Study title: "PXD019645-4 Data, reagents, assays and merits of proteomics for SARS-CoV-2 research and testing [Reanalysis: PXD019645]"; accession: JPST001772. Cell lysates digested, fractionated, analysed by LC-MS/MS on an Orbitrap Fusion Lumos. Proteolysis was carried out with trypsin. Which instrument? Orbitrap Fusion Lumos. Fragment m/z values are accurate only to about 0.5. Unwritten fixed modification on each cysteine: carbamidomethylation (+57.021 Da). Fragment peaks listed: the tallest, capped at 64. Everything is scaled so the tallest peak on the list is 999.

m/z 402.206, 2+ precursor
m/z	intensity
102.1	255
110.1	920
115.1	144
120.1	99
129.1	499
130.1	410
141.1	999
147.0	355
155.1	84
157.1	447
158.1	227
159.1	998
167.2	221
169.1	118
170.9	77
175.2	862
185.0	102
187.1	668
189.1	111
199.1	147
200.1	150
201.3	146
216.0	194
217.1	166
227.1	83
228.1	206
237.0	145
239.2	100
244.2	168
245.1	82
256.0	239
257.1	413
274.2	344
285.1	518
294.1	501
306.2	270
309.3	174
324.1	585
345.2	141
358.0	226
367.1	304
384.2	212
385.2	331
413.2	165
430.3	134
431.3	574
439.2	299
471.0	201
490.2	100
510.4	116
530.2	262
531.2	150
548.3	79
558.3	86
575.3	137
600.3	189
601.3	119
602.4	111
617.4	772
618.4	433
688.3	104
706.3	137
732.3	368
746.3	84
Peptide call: ADSVHFK (confidence 0.99)
Chemical formula: C36H54N10O11
Share of listed intensity explained: 42%
Cleavages seen: 6 of 6
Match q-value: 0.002
Neutral mass: 802.397 Da
Order not fixed by the main ion series: none
Fragment matches:
147.0 → y1+
294.1 → y2+
431.3 → y3+
530.2 → y4+
617.4 → y5+
309.3 → y5++
732.3 → y6+
367.1 → y6++
187.1 → b2+
274.2 → b3+
129.1 → y1-H2O+
413.2 → y3-H2O+
600.3 → y5-NH3+
169.1 → b2-H2O+
256.0 → b3-H2O+
159.1 → a2+
110.1 → imm(H)
120.1 → imm(F)